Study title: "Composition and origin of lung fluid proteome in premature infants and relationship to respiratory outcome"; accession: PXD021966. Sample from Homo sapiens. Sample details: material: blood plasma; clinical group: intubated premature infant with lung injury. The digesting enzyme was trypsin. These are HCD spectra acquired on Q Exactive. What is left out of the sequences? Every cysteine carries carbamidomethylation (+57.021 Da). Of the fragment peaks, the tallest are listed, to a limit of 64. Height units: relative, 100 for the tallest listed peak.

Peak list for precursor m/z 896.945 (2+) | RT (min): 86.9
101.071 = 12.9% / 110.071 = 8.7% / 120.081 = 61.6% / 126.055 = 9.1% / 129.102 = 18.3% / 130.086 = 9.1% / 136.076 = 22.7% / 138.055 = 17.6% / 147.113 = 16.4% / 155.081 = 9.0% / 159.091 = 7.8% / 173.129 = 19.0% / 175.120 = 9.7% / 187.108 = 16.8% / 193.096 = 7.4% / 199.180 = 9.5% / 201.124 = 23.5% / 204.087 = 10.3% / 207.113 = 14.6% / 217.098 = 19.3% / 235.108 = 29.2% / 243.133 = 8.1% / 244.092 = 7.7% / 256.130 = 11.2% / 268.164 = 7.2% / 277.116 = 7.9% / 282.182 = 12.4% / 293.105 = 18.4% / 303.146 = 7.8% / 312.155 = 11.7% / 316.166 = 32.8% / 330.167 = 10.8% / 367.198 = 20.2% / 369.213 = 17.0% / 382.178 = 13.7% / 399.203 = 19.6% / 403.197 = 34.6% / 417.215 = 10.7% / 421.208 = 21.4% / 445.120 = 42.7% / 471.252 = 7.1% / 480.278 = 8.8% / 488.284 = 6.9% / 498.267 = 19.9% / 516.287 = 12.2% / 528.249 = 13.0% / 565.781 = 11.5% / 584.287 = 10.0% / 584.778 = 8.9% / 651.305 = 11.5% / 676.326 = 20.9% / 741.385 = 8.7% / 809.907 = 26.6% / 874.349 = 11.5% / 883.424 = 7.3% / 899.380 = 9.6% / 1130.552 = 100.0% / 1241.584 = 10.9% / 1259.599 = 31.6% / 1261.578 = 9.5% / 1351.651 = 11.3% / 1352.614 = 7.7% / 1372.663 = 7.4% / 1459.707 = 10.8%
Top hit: FSVSIEPEYNFIGYK
Probability: 99%
Other candidates: none found
Chemical formula: C86H121N17O25
Monoisotopic mass: 1791.8720 Da
Explained intensity: 56%
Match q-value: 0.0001
Source protein: Complement C5 (C5, P01031)
Protein's organism: Homo sapiens
Neutral mass: 1791.875 Da
Fragment assignments: 1130.552 = y9; 120.081 = immonium F; 403.197 = b4-H2O; 316.166 = b3-H2O; 1259.599 = y10; 235.108 = b2; 201.124 = SI internal; 136.076 = immonium Y; 421.208 = b4; 367.198 = y3; 217.098 = b2-H2O; 173.129 = SI-CO internal; 129.102 = y1-H2O; 187.108 = SV internal; 147.113 = y1; 207.113 = a2; 516.287 = b5-H2O; 312.155 = SIE-H2O internal; 565.781 = y9 2+; 1241.584 = y10-H2O; 330.167 = SIE internal; 1459.707 = y12; 130.086 = y1-NH3; 480.278 = y4; 741.385 = y6; 243.133 = IE internal; 1372.663 = y11